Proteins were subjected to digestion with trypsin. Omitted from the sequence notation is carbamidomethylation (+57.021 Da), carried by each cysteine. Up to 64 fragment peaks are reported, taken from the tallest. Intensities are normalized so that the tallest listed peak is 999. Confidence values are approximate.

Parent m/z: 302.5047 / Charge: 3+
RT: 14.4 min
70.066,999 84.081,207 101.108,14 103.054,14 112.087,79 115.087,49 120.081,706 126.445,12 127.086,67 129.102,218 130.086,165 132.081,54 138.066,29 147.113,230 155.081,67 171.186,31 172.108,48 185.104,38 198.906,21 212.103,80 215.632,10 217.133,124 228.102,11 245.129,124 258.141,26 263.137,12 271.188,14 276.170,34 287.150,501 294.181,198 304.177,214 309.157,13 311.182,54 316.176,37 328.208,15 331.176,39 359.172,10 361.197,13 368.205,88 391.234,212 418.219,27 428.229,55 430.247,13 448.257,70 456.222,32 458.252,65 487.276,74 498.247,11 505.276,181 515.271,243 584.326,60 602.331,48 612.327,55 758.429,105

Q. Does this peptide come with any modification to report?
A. No modifications to list.

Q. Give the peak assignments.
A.
- 147.113: y1 +K
- 294.181: y2 +F
- 391.234: y3 +P
- 448.257: y4 +G
- 505.276: y5 +G
- 602.331: y6 +P
- 758.429: y7 +R
- 304.177: b2 +FR
- 458.252: b4 +PG
- 515.271: b5 +G
- 258.141: b5^2
- 612.327: b6 +P
- 129.102: y1-18
- 130.086: y1-17
- 276.170: y2-18
- 430.247: y4-18
- 287.150: b2-17
- 498.247: b5-17
- 487.276: a5
- 127.086: int. PG-28
- 155.081: int. PG
- 212.103: int. PGG
- 217.133: int. PF-28
- 245.129: int. PF
- 309.157: int. PGGP
- 311.182: int. RPG
- 359.172: int. GGPF
- 368.205: int. RPGG
- 456.222: int. PGGPF
- 70.066: Imm-P
- 84.081: Imm-K-17
- 101.108: Imm-K
- 112.087: Imm-R-17
- 120.081: Imm-F

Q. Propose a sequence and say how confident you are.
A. FRPGGPFK
Reliability: high, 99%

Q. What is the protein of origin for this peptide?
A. Serine peptidase (SMACR_09286, A0A8S8ZHI9), residues 482 to 489.

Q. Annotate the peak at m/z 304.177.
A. The peak at m/z 304.177 is assigned to b2, which represents the first 2 residues (FR), charge 1+.

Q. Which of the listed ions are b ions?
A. b2, b4, b5 and b6.